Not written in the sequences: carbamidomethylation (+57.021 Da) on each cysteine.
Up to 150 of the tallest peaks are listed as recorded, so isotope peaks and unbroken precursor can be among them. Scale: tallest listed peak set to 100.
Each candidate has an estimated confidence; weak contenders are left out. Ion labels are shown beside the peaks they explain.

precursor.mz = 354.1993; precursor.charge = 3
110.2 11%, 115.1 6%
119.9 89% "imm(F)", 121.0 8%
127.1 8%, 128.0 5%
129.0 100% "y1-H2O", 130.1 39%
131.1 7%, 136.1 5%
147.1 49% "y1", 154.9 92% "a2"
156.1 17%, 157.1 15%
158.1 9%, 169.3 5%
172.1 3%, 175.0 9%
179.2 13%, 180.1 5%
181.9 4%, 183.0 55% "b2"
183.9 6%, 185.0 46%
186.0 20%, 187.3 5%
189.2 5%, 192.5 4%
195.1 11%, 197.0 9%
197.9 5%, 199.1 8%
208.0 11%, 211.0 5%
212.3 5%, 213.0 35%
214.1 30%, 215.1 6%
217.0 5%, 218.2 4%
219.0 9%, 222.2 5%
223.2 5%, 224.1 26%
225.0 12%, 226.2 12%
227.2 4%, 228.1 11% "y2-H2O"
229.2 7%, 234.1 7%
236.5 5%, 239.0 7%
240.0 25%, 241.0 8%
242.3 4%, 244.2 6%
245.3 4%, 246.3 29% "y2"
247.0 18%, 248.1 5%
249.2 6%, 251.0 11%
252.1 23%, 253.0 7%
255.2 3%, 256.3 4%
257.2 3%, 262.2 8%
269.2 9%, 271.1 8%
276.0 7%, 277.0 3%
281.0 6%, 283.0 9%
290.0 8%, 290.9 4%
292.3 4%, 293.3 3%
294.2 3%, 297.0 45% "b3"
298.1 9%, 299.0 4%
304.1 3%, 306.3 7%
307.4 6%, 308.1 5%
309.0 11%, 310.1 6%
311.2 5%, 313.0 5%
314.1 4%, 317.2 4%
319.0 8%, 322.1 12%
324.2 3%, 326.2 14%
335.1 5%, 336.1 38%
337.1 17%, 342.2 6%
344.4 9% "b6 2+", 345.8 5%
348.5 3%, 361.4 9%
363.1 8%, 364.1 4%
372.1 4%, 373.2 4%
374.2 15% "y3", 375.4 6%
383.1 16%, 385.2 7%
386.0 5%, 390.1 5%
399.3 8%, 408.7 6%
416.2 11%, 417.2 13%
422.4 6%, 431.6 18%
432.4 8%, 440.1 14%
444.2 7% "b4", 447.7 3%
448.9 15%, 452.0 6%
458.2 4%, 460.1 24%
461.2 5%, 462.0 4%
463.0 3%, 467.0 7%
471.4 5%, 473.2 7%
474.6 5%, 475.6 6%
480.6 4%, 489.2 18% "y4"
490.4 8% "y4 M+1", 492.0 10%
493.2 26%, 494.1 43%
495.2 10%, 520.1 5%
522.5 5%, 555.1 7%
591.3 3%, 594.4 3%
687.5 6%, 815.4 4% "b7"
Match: [-17.0265]-QANFKDKVK, 0.99
PTMs: cyclisation to pyroglutamate on the N-terminus; Molecular formula: C48H77N13O14; Monoisotopic mass: 1059.5713 Da; Mass error: +4.5 ppm; Bond coverage: 7 of 8; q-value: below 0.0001; Protein match: Acid stress chaperone HdeA (hdeA, P0AET0); Protein positions: 92-100

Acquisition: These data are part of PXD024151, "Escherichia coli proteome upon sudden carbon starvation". Species of origin: Escherichia coli. Recorded for this sample: material: cells. Cleaved with trypsin. Fragmentation: CID; instrument: LTQ Orbitrap Elite. Expect fragment mass errors of up to 0.5 m/z.